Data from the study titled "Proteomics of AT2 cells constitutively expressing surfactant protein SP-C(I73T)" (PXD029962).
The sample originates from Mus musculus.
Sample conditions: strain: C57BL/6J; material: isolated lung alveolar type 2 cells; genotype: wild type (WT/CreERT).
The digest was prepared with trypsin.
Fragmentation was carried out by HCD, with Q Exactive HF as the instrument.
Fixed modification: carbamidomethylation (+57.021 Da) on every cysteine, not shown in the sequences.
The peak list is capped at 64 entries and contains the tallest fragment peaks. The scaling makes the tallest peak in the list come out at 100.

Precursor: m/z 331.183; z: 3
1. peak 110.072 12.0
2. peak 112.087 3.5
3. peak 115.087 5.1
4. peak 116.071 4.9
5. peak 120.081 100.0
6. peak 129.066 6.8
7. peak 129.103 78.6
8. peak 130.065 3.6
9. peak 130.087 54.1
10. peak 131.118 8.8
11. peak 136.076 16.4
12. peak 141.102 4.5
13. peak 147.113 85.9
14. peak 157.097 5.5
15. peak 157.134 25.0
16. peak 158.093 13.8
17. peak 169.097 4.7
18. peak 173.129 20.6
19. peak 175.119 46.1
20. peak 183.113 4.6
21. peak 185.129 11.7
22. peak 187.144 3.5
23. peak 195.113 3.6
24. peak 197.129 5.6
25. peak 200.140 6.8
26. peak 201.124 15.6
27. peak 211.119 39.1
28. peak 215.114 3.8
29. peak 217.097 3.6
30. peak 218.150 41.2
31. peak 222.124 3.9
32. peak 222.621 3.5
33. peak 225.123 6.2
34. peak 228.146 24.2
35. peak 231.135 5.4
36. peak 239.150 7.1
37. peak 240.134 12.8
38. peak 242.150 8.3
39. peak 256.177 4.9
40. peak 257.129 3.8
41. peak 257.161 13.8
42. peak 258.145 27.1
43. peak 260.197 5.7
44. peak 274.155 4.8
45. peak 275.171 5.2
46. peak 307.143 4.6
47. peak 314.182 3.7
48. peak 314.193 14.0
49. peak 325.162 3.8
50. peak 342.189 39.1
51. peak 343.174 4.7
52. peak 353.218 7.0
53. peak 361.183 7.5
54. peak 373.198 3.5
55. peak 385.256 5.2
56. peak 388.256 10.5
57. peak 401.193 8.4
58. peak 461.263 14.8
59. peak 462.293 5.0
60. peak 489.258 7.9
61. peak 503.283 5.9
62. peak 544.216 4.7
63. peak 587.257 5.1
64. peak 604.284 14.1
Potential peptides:
- ARNFDLQK, probability 99%
Modifications: none; Elemental formula: C43H70N14O13; Bond coverage: 6 of 7; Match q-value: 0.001; Order taken from the database: A1-R2
What each peak is:
  147.11 y1
  275.17 y2
  388.26 y3
  503.28 y4
  228.15 b2
  342.19 b3
  489.26 b4
  604.28 b5
  129.10 y1-H2O
  130.09 y1-NH3
  257.16 y2-H2O
  258.15 y2-NH3
  211.12 b2-NH3
  325.16 b3-NH3
  587.26 b5-NH3
  314.19 a3
  461.26 a4
  242.15 internal LQ
  112.09 R-NH3 immonium
  120.08 F immonium